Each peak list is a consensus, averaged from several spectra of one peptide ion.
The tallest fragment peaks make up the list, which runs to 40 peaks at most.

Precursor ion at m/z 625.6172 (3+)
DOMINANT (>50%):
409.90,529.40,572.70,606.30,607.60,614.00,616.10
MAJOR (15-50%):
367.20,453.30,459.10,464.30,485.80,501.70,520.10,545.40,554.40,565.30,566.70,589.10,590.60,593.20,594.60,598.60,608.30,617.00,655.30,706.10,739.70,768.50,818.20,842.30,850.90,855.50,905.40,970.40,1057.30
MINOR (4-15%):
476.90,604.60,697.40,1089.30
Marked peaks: y6²⁺ = 409.90, y7²⁺ = 453.30, y3 = 464.30, b9-H2O²⁺ = 476.90, b9²⁺ = 485.80, b10²⁺ = 529.40, y9²⁺ = 554.40, y4 = 593.20, b6 = 655.30, b13-H2O²⁺ = 697.40, b13²⁺ = 706.10, b7 = 768.50, y6 = 818.20, b15²⁺ = 850.90, b8 or y15-H2O²⁺ = 855.50, y7 = 905.40, b9 = 970.40, b10 = 1057.30
What it could be:
1. M(+15.99)GHVTIISDSPQEC(+57.02)ER (confidence 0.99)
Chemical formula: C75H123N23O29S2 | Monoisotopic mass: 1873.8298 Da | Source protein: Phosphoribosylaminoimidazole carboxylase (ade6, P15567) | Protein positions: 356-371 | Protein's organism: Schizosaccharomyces pombe | Residues whose order the peaks leave open: M1-I6, S8-D9, P11-Q12, C14-E15

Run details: Source organism: Schizosaccharomyces pombe. Dissociation method: CID. Fragment tolerance: 0.5 m/z.